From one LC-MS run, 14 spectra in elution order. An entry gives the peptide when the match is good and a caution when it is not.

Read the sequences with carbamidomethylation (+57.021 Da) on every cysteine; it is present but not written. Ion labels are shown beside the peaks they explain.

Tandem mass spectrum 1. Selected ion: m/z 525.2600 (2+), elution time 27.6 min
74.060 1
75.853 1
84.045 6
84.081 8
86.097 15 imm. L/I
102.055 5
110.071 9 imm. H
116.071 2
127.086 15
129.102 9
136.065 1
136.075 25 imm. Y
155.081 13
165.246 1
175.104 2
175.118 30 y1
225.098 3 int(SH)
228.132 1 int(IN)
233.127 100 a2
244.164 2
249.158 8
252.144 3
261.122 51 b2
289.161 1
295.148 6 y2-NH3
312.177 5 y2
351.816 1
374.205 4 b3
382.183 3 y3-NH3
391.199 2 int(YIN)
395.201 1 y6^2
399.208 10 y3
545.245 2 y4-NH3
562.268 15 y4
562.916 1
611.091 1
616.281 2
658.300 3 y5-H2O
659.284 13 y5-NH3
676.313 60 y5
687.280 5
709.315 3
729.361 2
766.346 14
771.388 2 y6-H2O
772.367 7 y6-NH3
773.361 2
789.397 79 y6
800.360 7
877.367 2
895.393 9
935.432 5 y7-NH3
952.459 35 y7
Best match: PYINYSHR
Match confidence: confident
Modified residues: none
Elemental formula: C48H68N14O13
Calculated mass: 1048.5090 Da
Mass error: -3.4 ppm
Cleavages seen: 7 of 7

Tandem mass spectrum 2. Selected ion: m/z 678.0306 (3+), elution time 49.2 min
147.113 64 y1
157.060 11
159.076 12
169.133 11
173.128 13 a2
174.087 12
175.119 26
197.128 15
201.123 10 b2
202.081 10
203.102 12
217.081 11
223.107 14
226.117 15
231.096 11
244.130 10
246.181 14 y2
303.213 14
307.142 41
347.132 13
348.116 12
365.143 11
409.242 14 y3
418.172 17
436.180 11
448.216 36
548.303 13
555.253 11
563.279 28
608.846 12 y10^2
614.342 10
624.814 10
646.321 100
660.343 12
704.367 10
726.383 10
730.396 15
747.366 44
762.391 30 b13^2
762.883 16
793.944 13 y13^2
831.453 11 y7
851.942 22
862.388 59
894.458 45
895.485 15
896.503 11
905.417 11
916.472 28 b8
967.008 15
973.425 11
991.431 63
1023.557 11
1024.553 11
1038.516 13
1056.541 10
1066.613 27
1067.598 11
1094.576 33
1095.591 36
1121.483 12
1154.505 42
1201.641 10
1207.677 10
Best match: VTEDKELTRQPEPVYVK selected as M+1
Match confidence: confident
Modified residues: none
Elemental formula: C90H147N23O30
Calculated mass: 2030.0684 Da
Cleavages seen: 9 of 16

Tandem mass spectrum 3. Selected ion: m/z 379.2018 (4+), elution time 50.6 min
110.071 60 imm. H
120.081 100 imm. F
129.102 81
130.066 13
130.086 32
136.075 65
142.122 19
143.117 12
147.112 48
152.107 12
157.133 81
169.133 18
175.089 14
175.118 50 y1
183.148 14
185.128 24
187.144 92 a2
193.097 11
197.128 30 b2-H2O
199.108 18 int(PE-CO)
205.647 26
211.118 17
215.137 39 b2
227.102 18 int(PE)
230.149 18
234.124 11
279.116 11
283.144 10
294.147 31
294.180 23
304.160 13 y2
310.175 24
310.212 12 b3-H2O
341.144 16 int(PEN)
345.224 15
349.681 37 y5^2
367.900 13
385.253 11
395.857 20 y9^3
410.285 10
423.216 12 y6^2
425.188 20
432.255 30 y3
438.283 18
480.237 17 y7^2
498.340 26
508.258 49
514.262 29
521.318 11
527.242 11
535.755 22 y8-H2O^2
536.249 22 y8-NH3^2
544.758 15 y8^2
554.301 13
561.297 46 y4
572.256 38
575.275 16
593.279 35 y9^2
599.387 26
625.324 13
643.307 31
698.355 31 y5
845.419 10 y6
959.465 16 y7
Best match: LTLPENFHEKER selected as M+1
Match confidence: confident
Modified residues: none
Elemental formula: C67H105N19O21
Calculated mass: 1511.7732 Da
Cleavages seen: 10 of 11

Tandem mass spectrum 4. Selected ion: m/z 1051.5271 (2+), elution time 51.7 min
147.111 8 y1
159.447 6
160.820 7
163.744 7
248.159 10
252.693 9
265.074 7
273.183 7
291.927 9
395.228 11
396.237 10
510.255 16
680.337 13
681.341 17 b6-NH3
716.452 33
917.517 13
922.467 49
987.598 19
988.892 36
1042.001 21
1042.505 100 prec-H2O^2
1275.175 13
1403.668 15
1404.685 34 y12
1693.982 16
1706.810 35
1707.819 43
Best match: IQ[+0.9840]VENLEESHKTCVSSLK
Match confidence: unlikely
Alternatives: IQVEN[+0.9840]LEESHKTCVSSLK - unlikely

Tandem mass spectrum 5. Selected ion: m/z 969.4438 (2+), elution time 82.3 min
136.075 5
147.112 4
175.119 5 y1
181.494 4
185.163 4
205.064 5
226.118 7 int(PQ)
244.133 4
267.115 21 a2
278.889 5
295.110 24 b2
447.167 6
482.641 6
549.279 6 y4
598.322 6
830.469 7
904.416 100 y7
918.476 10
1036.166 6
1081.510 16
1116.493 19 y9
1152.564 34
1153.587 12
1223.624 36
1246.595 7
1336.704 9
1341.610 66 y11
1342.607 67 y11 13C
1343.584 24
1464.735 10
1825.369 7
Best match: M[+15.9949]FSTLPQPDPEECTIR selected as M+1
Match confidence: probable
Modified residues: oxidation on M1
Elemental formula: C82H129N21O29S2
Calculated mass: 1935.8706 Da
Cleavages seen: 6 of 15

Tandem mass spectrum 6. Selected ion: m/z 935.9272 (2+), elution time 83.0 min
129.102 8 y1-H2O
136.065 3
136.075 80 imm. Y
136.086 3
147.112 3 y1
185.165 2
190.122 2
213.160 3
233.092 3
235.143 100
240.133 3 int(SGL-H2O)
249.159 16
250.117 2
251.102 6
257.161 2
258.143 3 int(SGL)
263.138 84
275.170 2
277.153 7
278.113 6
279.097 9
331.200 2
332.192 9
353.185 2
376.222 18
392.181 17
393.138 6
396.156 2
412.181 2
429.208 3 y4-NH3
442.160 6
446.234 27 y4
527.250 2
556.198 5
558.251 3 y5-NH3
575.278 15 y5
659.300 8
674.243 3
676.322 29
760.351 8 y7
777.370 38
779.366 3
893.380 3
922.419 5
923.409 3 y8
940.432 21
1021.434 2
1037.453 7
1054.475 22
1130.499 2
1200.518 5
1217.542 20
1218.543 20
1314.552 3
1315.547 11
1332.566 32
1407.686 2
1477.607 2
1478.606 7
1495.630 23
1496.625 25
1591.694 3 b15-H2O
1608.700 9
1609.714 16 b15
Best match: VCSTNSGLQYGQEQGNK selected as M+1
Match confidence: possible

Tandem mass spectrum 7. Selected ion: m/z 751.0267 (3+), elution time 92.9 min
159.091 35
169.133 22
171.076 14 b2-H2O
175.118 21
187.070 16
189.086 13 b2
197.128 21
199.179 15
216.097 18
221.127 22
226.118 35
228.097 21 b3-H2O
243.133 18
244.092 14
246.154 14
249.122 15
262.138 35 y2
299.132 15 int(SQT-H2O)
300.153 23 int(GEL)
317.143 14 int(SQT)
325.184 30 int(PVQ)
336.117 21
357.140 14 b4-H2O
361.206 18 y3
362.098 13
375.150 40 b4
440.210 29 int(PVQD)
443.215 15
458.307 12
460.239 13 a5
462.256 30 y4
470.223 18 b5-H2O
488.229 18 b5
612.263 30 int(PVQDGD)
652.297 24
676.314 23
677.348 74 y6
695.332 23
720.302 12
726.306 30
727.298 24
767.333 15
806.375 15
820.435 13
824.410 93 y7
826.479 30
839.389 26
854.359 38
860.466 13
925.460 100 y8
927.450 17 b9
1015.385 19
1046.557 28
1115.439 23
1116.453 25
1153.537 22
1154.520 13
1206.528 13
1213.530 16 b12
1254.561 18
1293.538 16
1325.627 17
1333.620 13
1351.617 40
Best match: STGELPVQDGDNLTFSQTVDK
Match confidence: confident
Modified residues: none
Elemental formula: C95H151N25O38
Calculated mass: 2250.0652 Da
Mass error: -3.1 ppm
Cleavages seen: 11 of 20

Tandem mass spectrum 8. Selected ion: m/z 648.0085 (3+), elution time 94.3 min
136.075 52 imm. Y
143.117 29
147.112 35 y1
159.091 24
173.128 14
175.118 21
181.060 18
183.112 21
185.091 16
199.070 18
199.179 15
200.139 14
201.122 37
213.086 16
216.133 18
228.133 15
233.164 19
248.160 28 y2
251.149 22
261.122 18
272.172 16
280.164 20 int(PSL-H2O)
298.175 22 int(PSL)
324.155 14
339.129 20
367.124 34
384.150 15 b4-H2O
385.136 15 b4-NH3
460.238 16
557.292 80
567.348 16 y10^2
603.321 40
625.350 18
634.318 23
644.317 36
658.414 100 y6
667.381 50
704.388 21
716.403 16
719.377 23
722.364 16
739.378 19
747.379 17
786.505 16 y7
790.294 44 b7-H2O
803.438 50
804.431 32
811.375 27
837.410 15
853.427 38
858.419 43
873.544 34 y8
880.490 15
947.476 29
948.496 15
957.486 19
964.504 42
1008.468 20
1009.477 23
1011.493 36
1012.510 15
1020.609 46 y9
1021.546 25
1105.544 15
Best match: QDGTQYDIFSKPSLITK selected as M+1
Match confidence: probable
Modified residues: none
Elemental formula: C87H137N21O29
Calculated mass: 1939.9891 Da
Cleavages seen: 7 of 16

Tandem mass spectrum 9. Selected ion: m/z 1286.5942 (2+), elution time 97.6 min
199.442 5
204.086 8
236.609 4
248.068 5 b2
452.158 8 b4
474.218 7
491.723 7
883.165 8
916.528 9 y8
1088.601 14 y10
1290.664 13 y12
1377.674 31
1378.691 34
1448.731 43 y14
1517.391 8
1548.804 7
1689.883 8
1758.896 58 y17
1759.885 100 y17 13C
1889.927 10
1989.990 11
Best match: SCFGMTEPNVASSDATNIQSSIVR selected as M+1
Match confidence: probable
Modified residues: only the fixed ones
Elemental formula: C105H171N31O40S2
Calculated mass: 2570.1741 Da
Cleavages seen: 7 of 23

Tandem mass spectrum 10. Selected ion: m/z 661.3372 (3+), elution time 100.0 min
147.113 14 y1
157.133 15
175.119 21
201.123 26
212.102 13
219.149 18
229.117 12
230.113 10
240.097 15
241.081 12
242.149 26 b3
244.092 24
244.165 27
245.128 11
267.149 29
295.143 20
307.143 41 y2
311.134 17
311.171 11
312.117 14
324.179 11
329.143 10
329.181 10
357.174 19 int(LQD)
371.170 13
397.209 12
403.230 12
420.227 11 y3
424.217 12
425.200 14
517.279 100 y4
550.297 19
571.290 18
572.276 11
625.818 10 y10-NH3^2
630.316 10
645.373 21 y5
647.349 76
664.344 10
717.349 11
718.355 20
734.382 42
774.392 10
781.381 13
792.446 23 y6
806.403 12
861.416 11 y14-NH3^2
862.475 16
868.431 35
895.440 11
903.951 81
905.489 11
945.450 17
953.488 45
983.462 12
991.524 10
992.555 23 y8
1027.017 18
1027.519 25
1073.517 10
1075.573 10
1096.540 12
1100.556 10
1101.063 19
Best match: GALQDIDQM[+15.9949]SLFKPLCK selected as M+2
Match confidence: confident
Modified residues: oxidation on M9
Elemental formula: C86H142N22O27S2
Calculated mass: 1978.9856 Da
Cleavages seen: 8 of 16

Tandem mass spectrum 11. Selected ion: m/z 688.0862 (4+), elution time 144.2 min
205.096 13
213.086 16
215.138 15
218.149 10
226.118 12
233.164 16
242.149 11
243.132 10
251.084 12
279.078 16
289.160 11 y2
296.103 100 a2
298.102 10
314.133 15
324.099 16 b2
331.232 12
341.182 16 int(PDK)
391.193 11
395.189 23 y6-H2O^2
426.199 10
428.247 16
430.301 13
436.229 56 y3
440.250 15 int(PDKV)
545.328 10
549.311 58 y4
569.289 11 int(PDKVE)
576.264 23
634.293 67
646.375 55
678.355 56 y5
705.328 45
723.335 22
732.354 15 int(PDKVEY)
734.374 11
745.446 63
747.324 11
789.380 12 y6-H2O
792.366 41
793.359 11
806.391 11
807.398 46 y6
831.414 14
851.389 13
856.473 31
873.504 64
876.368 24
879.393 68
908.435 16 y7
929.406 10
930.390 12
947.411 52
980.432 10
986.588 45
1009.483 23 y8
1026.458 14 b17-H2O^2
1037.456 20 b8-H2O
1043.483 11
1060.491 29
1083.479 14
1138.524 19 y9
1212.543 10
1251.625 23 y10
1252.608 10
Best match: CYPDKVEYVDKVLETTEEIFNR selected as M+2
Match confidence: probable
Modified residues: only the fixed ones
Elemental formula: C122H187N29O41S
Calculated mass: 2746.3160 Da
Cleavages seen: 10 of 21

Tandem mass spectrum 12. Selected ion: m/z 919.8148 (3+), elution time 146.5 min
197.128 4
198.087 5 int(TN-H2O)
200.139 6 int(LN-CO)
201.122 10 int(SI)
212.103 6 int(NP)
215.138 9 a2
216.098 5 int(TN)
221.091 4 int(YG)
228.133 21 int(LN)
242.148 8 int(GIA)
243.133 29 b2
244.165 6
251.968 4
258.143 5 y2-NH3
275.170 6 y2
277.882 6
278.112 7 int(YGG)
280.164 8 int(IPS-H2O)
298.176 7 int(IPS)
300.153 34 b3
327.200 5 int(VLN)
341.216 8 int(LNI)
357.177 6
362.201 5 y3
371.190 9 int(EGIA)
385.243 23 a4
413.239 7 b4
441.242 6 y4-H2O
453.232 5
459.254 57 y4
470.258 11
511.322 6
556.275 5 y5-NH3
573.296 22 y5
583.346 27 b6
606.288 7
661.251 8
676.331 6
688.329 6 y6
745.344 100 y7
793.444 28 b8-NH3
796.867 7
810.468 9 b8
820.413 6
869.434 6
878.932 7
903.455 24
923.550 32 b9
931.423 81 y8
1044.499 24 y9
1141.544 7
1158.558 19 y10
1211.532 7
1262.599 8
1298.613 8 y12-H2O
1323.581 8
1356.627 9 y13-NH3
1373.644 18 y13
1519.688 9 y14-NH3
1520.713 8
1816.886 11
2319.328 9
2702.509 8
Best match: LEGIAVLNIPSIYGGTNLWGDNPSQK selected as M+1
Match confidence: confident
Modified residues: none
Elemental formula: C124H194N32O39
Calculated mass: 2755.4181 Da
Cleavages seen: 16 of 25

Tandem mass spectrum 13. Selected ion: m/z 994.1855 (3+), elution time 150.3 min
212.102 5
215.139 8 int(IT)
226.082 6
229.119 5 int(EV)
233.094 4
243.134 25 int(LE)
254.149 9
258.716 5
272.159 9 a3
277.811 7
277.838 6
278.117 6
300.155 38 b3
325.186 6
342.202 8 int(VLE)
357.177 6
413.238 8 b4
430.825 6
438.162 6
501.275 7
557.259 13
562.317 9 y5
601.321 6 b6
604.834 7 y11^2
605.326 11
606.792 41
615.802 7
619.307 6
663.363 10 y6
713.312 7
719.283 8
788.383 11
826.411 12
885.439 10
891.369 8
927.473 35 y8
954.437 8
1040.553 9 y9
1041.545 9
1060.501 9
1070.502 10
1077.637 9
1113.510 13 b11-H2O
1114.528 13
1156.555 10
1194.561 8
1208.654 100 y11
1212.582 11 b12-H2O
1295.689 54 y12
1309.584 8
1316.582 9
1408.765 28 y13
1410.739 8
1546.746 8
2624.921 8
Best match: EGIISTDDAQTVLEVLSPAITYTSVQTK selected as M+1
Match confidence: probable
Modified residues: none
Elemental formula: C130H215N31O48
Calculated mass: 2978.5336 Da
Cleavages seen: 10 of 27

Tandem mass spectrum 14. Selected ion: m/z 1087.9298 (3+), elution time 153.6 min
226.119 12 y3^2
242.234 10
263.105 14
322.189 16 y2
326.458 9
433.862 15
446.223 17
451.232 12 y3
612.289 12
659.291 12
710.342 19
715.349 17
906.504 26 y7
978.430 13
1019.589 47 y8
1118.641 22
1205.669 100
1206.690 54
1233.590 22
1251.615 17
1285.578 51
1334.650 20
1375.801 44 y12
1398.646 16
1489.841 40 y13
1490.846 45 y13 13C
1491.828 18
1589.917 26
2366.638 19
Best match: LLTNM[+15.9949]LGQDKNESVIVNGLSVIQTLLEFR selected as M+1
Match confidence: likely
Alternatives: LLTNM[+15.9949]LGQDKNESVIVN[+0.9840]GLSVIQTLLEFR - unlikely
Either deamidation, or the instrument picked a heavier isotope.

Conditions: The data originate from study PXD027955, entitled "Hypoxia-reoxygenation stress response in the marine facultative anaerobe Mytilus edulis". Sample species: Mytilus edulis. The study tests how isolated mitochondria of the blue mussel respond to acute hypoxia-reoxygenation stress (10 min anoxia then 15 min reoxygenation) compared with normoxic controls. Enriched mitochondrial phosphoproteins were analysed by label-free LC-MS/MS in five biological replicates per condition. Recorded for this sample: material: digestive gland mitochondria; extract: phosphoprotein enrichment; treatment: hypoxia-reoxygenation (10 min anoxia, 15 min reoxygenation). Proteolysis: trypsin. Instrument used: Q Exactive.